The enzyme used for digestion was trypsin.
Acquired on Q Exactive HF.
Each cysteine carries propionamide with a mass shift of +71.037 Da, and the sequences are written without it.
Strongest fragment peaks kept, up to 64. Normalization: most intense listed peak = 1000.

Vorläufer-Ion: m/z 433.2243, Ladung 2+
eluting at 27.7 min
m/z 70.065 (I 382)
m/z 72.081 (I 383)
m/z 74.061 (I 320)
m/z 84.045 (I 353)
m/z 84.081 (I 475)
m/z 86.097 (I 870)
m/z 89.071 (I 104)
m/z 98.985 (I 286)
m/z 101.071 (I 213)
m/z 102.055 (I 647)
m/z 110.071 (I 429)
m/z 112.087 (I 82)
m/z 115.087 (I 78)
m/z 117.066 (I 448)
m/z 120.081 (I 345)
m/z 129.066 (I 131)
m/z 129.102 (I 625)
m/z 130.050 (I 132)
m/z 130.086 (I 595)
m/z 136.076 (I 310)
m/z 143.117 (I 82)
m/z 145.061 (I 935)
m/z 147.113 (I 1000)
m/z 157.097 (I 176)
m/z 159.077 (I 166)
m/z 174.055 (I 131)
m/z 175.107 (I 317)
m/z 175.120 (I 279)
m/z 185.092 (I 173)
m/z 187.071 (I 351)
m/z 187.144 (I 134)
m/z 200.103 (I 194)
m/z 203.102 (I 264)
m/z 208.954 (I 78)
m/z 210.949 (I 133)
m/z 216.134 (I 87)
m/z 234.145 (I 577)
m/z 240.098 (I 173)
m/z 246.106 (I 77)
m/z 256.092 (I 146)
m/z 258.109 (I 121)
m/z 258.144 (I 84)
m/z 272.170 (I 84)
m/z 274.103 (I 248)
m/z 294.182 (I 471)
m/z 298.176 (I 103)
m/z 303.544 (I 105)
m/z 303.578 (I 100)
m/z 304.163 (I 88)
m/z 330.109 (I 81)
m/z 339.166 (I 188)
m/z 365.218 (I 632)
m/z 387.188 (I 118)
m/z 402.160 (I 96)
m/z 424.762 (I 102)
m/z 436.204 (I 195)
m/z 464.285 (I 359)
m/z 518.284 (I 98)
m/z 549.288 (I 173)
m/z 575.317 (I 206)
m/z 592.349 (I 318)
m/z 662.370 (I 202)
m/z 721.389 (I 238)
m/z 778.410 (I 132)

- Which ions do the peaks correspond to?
  y1	147.113
y2	294.182
y3	365.218
y4	464.285
y5	592.349
y6	721.389
y7	778.410
b2	145.061
b3	274.103
b4	402.160
y1-H2O	129.102
y1-NH3	130.086
y5-NH3	575.317
b3-H2O	256.092
a2	117.066
a3	246.106
immonium V	72.081
immonium E-H2O	84.045
immonium K-NH3	84.081
immonium Q	101.071
immonium E	102.055
immonium F	120.081

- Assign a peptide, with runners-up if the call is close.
  SGEQVAFK
Probability: 99%
Runners-up: none found

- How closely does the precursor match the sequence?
  The m/z should be 433.2243 in theory, so the error is -0.1 ppm.